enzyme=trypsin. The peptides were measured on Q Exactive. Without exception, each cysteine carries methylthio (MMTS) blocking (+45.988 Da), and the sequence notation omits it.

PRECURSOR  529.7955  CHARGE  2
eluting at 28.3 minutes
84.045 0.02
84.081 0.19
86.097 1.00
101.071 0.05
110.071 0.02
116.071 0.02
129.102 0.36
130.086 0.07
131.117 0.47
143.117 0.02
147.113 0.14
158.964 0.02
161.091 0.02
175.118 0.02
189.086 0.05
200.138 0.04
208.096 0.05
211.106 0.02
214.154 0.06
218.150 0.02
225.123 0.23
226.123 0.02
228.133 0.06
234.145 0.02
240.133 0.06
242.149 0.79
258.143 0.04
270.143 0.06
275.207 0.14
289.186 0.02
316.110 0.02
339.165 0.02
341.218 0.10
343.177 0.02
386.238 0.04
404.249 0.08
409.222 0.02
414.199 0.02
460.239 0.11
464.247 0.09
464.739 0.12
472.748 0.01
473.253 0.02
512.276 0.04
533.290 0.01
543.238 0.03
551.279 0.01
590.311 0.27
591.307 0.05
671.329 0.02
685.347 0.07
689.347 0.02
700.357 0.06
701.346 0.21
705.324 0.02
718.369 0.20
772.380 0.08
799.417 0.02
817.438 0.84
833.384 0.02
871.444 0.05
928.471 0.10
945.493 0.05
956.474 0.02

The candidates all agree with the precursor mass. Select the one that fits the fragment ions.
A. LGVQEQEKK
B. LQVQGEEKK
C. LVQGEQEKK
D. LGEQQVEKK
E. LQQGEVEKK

The answer is B. Per candidate, the matched b and y ions number 5 for A, 12 for B, 7 for C, 5 for D and 8 for E.

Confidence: confident
Peak assignments: [(147.113, "y1"), (275.207, "y2"), (404.249, "y3"), (533.290, "y4"), (590.311, "y5"), (718.369, "y6"), (817.438, "y7"), (409.222, "y7^2"), (945.493, "y8"), (473.253, "y8^2"), (242.149, "b2"), (341.218, "b3"), (129.102, "y1-H2O"), (130.086, "y1-NH3"), (386.238, "y3-H2O"), (258.143, "y4-H2O^2"), (700.357, "y6-H2O"), (701.346, "y6-NH3"), (928.471, "y8-NH3"), (464.247, "y8-H2O^2"), (464.739, "y8-NH3^2"), (225.123, "b2-NH3"), (214.154, "a2"), (200.138, "QV-CO internal"), (228.133, "QV internal"), (316.110, "GEE internal"), (414.199, "VQGE internal"), (84.045, "imm(E-H2O)"), (84.081, "imm(K-NH3)"), (86.097, "imm(L/I)"), (101.071, "imm(Q)")]
Probably co-isolated: STVSPQPESK [z=2] - b2 189.086, y2 234.145, y4 460.239, y6 685.347, y7 772.380, y8 871.444